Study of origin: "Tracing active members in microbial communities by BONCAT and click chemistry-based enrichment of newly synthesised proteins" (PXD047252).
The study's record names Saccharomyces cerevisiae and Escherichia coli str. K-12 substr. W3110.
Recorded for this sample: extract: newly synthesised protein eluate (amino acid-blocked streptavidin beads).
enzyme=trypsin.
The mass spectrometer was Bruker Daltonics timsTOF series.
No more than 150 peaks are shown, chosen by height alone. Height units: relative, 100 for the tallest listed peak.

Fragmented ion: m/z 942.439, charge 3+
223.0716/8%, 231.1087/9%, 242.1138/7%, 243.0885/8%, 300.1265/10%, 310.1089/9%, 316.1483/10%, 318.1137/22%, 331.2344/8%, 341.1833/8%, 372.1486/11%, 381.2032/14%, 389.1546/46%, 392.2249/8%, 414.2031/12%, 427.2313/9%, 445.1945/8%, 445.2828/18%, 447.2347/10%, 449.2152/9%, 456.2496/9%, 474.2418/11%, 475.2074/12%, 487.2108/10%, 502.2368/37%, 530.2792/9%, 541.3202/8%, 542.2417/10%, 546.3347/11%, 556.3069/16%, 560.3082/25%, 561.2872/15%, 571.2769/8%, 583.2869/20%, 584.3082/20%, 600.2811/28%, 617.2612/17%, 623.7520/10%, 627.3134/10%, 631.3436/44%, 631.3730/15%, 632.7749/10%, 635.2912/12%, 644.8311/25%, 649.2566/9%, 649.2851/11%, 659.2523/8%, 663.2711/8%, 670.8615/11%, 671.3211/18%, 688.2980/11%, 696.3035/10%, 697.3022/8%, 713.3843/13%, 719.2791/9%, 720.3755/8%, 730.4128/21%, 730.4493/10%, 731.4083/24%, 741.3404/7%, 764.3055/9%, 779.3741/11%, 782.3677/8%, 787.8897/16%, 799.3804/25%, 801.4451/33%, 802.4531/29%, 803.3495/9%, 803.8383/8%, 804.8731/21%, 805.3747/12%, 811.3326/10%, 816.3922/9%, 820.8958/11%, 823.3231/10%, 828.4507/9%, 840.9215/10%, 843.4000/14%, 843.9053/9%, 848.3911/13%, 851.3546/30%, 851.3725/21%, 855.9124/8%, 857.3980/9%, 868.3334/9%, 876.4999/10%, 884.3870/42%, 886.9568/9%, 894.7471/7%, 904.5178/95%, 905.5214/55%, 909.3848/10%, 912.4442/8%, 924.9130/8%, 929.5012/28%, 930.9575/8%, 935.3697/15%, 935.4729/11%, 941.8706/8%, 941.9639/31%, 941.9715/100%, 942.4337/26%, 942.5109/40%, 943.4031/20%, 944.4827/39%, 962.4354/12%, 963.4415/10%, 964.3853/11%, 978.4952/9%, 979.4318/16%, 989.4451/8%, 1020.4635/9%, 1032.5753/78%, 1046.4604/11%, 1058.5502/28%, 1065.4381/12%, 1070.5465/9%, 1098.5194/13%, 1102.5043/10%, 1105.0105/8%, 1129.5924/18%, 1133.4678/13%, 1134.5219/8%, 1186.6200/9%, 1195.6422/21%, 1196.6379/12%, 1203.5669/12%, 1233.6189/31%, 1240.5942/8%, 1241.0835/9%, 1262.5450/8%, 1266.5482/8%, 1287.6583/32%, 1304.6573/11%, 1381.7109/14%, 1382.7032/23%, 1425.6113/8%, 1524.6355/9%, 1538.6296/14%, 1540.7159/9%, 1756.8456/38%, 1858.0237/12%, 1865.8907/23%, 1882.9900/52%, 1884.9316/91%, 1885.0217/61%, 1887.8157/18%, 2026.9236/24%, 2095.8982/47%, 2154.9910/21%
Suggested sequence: GAMSGPVAQYGDQEFTGAEQAVADINAK [very likely, 90%]
Mods: none; Chemical formula: C120H185N33O44S; Theoretical neutral mass: 2824.2974 Da; Precursor neutral mass: 2824.295 Da; Peptide ends: one end was not made by the enzyme
Peak annotations: 445.2828 = y4 | 560.3082 = y5 | 631.3436 = y6 | 730.4128 = y7 | 801.4451 = y8 | 929.5012 = y9 | 1058.5502 = y10 | 1129.5924 = y11 | 1186.6200 = y12 | 1287.6583 = y13 | 2026.9236 = y19 | 2154.9910 = y20 | 600.2811 = b7 | 671.3211 = b8 | 799.3804 = b9 | 962.4354 = b10 | 1262.5450 = b13 | 1538.6296 = b15 | 2095.8982 = b21 | 713.3843 = y7-NH3 | 392.2249 = y8-H2O++ | 456.2496 = y9-H2O++ | 1105.0105 = y21-NH3++ | 242.1138 = internal SGP | 341.1833 = internal SGPV | 802.4531 = y8 isotope | 963.4415 = b10 isotope